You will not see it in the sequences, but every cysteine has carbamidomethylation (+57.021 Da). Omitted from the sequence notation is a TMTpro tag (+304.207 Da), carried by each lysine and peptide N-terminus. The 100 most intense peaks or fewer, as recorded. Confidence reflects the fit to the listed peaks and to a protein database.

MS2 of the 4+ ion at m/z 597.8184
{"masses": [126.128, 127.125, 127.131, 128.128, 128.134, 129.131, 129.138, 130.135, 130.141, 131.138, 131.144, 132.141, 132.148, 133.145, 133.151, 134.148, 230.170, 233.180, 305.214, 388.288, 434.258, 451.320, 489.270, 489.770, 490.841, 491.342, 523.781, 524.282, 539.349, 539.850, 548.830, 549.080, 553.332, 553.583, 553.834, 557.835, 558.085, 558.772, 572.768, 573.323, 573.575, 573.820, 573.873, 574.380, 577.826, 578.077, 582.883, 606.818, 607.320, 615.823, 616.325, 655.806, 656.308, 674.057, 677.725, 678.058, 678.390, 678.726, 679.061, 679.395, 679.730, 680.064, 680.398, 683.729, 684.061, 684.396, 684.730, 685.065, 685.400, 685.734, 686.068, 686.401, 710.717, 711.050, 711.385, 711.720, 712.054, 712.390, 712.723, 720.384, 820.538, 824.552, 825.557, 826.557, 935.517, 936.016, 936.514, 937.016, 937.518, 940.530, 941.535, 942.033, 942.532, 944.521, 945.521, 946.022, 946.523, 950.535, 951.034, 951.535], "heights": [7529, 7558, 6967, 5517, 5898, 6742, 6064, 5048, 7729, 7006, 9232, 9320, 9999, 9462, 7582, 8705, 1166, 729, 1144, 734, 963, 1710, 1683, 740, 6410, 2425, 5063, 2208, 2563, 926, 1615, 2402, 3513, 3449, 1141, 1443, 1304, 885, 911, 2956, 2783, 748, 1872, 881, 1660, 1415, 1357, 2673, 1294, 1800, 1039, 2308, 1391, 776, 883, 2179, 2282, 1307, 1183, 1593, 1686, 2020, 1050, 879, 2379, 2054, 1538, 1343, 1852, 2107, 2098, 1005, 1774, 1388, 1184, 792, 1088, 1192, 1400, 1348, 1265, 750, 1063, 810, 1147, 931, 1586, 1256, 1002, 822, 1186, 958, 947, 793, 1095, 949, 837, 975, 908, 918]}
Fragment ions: 132.148 is reporter ion | 133.145 is reporter ion | 132.141 is reporter ion | 131.144 is reporter ion | 134.148 is reporter ion | 130.141 is reporter ion | 133.151 is reporter ion | 127.125 is reporter ion | 126.128 is reporter ion | 131.138 is reporter ion | 127.131 is reporter ion | 129.131 is reporter ion | 490.841 is y(3)^2+ | 129.138 is reporter ion | 128.134 is reporter ion | 128.128 is reporter ion | 523.781 is b(7)-98^2+ | 130.135 is reporter ion | 573.323 is prec-98^4+ | 573.575 is prec-98^4+ 13C | 491.342 is y(3)^2+ 13C | 655.806 is b(9)-98^2+ | 524.282 is b(7)-98^2+ 13C | 573.873 is y(5)-98^2+ | 451.320 is y(1) | 489.270 is b(6)^2+ | 656.308 is b(9)-98^2+ 13C | 720.384 is b(4) | 305.214 is tag ion | 434.258 is b(1) | 572.768 is b(7)^2+ | 489.770 is b(6)^2+ 13C
Candidate: ETGQTRS(ph)PS(ph)PKK (99%)
PTMs: phosphorylation on S7 and phosphorylation on S9
Formula: C78[13C]21H171N21[15N]6O35P2
Share of listed intensity explained: 62%
Bond coverage: 6 of 11
From protein: Pre-mRNA-splicing factor CWC25 homolog (CWC25, Q9NXE8)
Taxon: Homo sapiens
Residues the ladder does not order: T2-Q4, T5-R6, P8-S9, P10-K11

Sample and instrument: The sample derives from Homo sapiens. Sample conditions: strain: HEC-50B; material: cells; time: 12 days culture; extract: phosphopeptides (Fe-NTA enrichment); mixed conditions: wild type and MAPK14 knockout, 2D monolayer and 3D spheroid; fraction: 1. Proteolysis was carried out with trypsin. Setup: Orbitrap Exploris 480, HCD.